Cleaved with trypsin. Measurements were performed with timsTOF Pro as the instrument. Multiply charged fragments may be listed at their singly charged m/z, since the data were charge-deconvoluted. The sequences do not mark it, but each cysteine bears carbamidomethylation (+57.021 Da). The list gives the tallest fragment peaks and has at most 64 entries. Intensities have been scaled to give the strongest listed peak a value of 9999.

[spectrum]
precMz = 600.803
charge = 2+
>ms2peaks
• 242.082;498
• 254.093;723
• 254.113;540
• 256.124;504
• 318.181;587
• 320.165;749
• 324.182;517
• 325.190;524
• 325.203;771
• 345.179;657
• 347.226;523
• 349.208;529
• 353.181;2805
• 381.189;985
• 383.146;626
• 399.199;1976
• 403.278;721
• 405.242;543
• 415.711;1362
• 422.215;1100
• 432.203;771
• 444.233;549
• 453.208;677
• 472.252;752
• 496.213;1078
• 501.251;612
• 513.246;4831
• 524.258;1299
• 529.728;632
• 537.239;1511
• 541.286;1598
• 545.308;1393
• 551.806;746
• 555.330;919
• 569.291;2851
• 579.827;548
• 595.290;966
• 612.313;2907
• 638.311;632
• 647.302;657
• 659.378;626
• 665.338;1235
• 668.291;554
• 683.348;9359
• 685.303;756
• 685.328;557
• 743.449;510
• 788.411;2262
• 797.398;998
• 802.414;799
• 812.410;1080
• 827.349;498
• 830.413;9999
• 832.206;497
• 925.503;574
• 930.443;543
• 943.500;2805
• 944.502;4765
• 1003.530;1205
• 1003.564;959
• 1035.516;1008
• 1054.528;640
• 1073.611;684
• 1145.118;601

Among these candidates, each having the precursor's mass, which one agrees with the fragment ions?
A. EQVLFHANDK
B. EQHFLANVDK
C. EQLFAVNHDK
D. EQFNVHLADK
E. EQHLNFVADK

It's C: EQLFAVNHDK. How many b and y ions does each candidate match? 2 for A, 3 for B, 9 for C, 2 for D and 2 for E.

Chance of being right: 0.99
Assignments: 318.181 is internal FAV, 353.181 is b3-H2O, 381.189 is y3-H2O, 399.199 is y3, 415.711 is y7++, 422.215 is internal AVNH, 472.252 is y8++, 496.213 is y4-NH3, 513.246 is y4, 595.290 is y5-NH3, 612.313 is y5, 665.338 is y6-H2O, 683.348 is y6, 802.414 is b7, 812.410 is y7-H2O, 830.413 is y7, 925.503 is y8-H2O, 943.500 is y8, 1054.528 is y9-NH3